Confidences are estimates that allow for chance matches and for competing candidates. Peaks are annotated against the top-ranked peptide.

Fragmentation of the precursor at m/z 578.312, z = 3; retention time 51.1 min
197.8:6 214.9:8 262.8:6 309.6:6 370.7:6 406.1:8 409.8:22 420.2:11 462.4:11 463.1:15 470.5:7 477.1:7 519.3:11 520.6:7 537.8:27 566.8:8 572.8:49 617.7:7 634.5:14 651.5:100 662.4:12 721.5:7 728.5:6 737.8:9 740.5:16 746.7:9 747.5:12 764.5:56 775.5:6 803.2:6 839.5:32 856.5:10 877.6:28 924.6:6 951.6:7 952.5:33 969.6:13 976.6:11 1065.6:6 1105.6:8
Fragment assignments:
519.3,y(4)-H2O
572.8,precursor-H2O 3+
617.7,y(10) 2+
651.5,y(5)
740.5,b(6)-NH3
746.7,y(12) 2+
747.5,y(6)-NH3
764.5,y(6)
803.2,y(13) 2+
856.5,b(7)
877.6,y(7)
951.6,b(8)-H2O
969.6,b(8)
976.6,y(8)
1065.6,b(9)-NH3
1105.6,y(9)
Sequences that fit: {"QLEEKEVLINQFSR": 0.99}
Modifications: none
Formula: C76H125N21O25
Matched intensity: 56%
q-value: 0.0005
Protein: Myosin-15 isoform X1 (MYH15, A0ABM5FX89)
Taxon: Pogona vitticeps
Residues the ladder does not order: N10-R14

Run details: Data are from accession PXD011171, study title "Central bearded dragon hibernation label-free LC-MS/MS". The sample is from Pogona vitticeps. Tissue homogenized in RIPA buffer with protease inhibitors, trypsin digestion, nanoLC C18 60 min gradient, Orbitrap Fusion Lumos positive DDA, HCD with ion-trap MS2, label-free quantification, Mascot search. Protein cleavage by trypsin. Instrument | Orbitrap Fusion Lumos. Fragments were measured at unit resolution, so match them within 0.5 m/z.